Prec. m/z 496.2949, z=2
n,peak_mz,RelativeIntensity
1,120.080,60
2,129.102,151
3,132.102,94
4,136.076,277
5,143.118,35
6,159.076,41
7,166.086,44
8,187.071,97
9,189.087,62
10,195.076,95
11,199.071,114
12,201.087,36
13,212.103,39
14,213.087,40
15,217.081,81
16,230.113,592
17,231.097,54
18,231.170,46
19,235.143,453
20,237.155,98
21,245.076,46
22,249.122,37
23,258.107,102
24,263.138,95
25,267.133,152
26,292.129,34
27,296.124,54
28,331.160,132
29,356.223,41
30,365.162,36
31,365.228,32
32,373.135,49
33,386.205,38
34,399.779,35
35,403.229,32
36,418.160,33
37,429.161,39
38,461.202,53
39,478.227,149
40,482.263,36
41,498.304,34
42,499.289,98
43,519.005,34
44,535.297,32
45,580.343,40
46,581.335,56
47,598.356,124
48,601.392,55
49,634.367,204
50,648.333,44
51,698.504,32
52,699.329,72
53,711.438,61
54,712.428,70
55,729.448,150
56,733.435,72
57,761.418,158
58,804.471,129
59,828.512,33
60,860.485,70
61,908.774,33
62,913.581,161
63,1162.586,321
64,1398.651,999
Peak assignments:
132.102  y1 +L
231.170  y2 +V
601.392  y5 +EKI
729.448  y6 +Q
365.228  y6(2+)
828.512  y7 +V
263.138  b2 +YV
648.333  b5 +QEK
761.418  b6 +I
860.485  b7 +V
711.438  y6-H2O
712.428  y6-NH3
356.223  y6-H2O(2+)
235.143  a2
386.205  internal-QEK
499.289  internal-QEKI
136.076  Y immonium
Best match: YVQEKIVL
Conf.: almost certain
Formula: C47H78N10O13; Monoisotopic mass: 990.5750 Da; Explained intensity: 27%; Cleavages seen: 6 of 7; Protein: Translation initiation factor eIF2B subunit delta (EIF2B4, Q9UI10); Location: 307-314; Neutral mass: 990.575 Da; Order not fixed by the main ion series: E4-K5

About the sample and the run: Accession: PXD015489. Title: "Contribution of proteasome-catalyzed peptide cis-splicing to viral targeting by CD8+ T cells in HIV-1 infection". Taxonomy: Homo sapiens. Conditions of this sample: strain: C8166; material: T cell line cells; treatment: HIV-1 IIIB infection; extract: HLA class I-bound peptides (W6/32 immunoprecipitation). Take into account that no protease digestion was applied to these peptides. Mass spectrometer: Orbitrap Fusion Lumos.